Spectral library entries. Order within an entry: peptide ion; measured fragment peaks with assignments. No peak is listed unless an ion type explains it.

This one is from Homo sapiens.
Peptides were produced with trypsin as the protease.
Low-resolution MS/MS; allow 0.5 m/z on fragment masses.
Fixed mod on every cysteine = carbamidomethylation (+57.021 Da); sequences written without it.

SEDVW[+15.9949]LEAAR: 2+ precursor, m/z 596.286
(175.06 m/z, 6) "y1+"
(246.06 m/z, 9) "y2+"
(317.18 m/z, 30) "y3+"
(332.12 m/z, 21) "b3+"
(381.31 m/z, 5) "y6++"
(403.10 m/z, 21) "a4+"
(431.19 m/z, 13) "b4+"
(446.26 m/z, 60) "y4+"
(559.29 m/z, 65) "y5+"
(560.36 m/z, 9) "y5+ M+1"
(586.98 m/z, 78) "precursor-H2O++"
(633.35 m/z, 23) "b5+"
(728.35 m/z, 8) "b6-H2O+"
(746.25 m/z, 15) "b6+"
(761.30 m/z, 100) "y6+"
(762.31 m/z, 20) "y6+ M+1"
(860.44 m/z, 21) "y7+"
(875.35 m/z, 19) "b7+"
(928.23 m/z, 6) "b8-H2O+"
(975.46 m/z, 68) "y8+"
(976.55 m/z, 10) "y8+ M+1"
Conf.: probable, 90%